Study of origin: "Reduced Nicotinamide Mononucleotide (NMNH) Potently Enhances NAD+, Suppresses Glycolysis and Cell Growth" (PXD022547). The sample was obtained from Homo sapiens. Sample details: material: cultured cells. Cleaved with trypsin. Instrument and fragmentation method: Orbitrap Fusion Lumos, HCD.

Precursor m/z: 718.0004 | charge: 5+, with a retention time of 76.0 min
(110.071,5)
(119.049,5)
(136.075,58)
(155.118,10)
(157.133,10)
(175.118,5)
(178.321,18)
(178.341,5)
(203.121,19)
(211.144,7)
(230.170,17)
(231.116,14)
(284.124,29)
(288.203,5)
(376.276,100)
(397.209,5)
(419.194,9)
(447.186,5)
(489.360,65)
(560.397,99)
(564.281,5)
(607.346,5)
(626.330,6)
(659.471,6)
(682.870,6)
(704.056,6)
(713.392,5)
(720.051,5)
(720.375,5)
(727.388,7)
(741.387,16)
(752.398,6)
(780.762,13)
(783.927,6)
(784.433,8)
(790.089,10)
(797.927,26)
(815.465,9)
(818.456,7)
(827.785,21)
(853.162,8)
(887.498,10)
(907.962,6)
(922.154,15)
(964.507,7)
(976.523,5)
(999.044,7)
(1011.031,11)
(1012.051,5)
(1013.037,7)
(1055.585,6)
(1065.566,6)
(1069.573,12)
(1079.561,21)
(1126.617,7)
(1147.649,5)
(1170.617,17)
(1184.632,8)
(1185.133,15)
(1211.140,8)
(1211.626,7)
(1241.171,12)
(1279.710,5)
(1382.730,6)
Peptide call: VMIGENVDEK[+229.1629]HLPTLDHPIIPADYVAIK[+229.1629] - 90%
Modifications: a TMT 6/10/11-plex tag on K10 and a TMT 6/10/11-plex tag on K28
Elemental formula: C158[13C]8H267N37[15N]2O46S
Calculated mass: 3584.9682 Da
Precursor mass error: -0.7 ppm
Share of listed intensity explained: 69%
Cleavages seen: 13 of 27
Organism: Homo sapiens
Order taken from the database: V1-M2, I3-H11, P13-D16, P21-D23
Ion assignments:
(110.071,5) (immonium H)
(119.049,5) (n/a)
(136.075,58) (immonium Y)
(155.118,10) (n/a)
(157.133,10) (n/a)
(175.118,5) (n/a)
(178.321,18) (n/a)
(178.341,5) (n/a)
(203.121,19) (a2)
(211.144,7) (int. LP)
(230.170,17) (whole tag)
(231.116,14) (b2)
(284.124,29) (int. PAD)
(288.203,5) (n/a)
(376.276,100) (y1)
(397.209,5) (int. IPAD)
(419.194,9) (n/a)
(447.186,5) (int. PADY)
(489.360,65) (y2)
(560.397,99) (y3)
(564.281,5) (int. PTLDH)
(607.346,5) (int. PIIPAD)
(626.330,6) (n/a)
(659.471,6) (y4)
(682.870,6) (n/a)
(704.056,6) (n/a)
(713.392,5) (n/a)
(720.051,5) (b17^3+)
(720.375,5) (n/a)
(727.388,7) (n/a)
(741.387,16) (b11^2+)
(752.398,6) (b18^3+)
(780.762,13) (n/a)
(783.927,6) (n/a)
(784.433,8) (n/a)
(790.089,10) (b19^3+)
(797.927,26) (b12^2+)
(815.465,9) (n/a)
(818.456,7) (n/a)
(827.785,21) (b20^3+)
(853.162,8) (n/a)
(887.498,10) (n/a)
(907.962,6) (n/a)
(922.154,15) (b23^3+)
(964.507,7) (n/a)
(976.523,5) (n/a)
(999.044,7) (n/a)
(1011.031,11) (b16^2+)
(1012.051,5) (n/a)
(1013.037,7) (n/a)
(1055.585,6) (n/a)
(1065.566,6) (n/a)
(1069.573,12) (n/a)
(1079.561,21) (b17^2+)
(1126.617,7) (n/a)
(1147.649,5) (n/a)
(1170.617,17) (n/a)
(1184.632,8) (b19^2+)
(1185.133,15) (b19^2+ 13C)
(1211.140,8) (n/a)
(1211.626,7) (n/a)
(1241.171,12) (b20^2+)
(1279.710,5) (n/a)
(1382.730,6) (b23^2+)